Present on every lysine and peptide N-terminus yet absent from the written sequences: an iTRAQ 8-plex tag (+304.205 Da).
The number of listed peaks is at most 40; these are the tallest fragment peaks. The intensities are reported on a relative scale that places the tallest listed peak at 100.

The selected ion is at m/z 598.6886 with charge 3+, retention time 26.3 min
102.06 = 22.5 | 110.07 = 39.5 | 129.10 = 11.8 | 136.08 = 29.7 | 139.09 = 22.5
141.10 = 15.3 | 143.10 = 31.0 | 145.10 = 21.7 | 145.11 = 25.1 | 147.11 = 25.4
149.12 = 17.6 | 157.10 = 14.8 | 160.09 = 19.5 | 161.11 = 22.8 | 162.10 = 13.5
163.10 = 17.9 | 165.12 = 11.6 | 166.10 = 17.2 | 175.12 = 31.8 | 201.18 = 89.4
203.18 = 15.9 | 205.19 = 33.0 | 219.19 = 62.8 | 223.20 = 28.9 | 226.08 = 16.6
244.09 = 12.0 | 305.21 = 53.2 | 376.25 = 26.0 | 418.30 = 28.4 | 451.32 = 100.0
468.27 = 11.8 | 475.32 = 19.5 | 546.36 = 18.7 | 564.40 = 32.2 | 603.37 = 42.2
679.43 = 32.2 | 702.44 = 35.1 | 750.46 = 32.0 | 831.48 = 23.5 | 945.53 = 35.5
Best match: GLAGVENVADLK
Assignment confidence: high, 98%
Mods: only the fixed ones
Chemical formula: C65[13C]14H136N20[15N]2O24
Intensity explained: 38%
Cleavages seen: 10 of 11
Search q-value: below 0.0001
Species: Acanthochromis polyacanthus
Measured neutral mass: 1793.044 Da
Order taken from the database: G1-L2
Fragment matches: 102.06 -> Imm-E, 305.21 -> cleaved tag, 451.32 -> y(1), 475.32 -> b(2), 546.36 -> b(3), 564.40 -> y(2), 603.37 -> b(4), 679.43 -> y(3), 702.44 -> b(5), 750.46 -> y(4), 831.48 -> b(6), 945.53 -> b(7)

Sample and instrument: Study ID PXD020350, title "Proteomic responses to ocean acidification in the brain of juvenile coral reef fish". The sample material stems from Acanthochromis polyacanthus. Conditions of this sample: material: whole brain; time: juvenile, 5 weeks old; extract: protein, tryptic peptides, SCX fractionated; mixed channels: control and elevated CO2 (short-term, long-term, inter-generational) for sensitive and tolerant parental phenotypes. Enzymatic digestion was performed using trypsin. MS/MS acquired on Q Exactive HF.